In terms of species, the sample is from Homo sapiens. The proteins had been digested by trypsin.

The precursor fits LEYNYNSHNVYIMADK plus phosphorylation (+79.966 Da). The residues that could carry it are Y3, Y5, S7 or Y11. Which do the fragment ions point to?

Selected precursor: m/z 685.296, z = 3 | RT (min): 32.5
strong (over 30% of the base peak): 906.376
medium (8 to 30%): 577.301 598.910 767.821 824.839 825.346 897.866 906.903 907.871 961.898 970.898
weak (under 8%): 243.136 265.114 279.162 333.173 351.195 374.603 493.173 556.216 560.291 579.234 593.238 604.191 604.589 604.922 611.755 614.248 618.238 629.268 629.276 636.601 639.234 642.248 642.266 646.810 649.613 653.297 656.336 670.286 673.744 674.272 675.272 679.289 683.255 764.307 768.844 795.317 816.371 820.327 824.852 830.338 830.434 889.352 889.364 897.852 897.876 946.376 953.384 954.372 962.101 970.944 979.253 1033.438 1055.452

The modification resides on Y11; written in full, LEYNYNSHNVY(+79.97)IMADK. Agreement with y(6)+ at 820.327 and y(8)+ at 1033.438 is found for Y11 but not for S7. Take y(10)++ at 629.268, y(6)+ at 820.327 and y(8)+ at 1033.438: this evidence fits Y11 and not Y5. The fragment evidence, y(10)++ at 629.268, y(12)++ at 767.821 and y(13)++ at 824.839, agrees with Y11 but not with Y3.

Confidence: 0.99
Explained peaks: b(2)+ 243.136, y(3)+ 333.173, y(5)+ 577.301, y(14)+++ 604.589, y(14)+++ isotope 604.922, y(10)++ 629.268, precursor-H2O+++ 679.289, y(12)++ 767.821, y(6)+ 820.327, y(13)++ 824.839, y(13)++ isotope 825.346, y(14)-NH3++ 897.866, y(14)++ 906.376, b(15)++ 954.372, y(15)-H2O++ 961.898, y(15)++ 970.898, y(8)+ 1033.438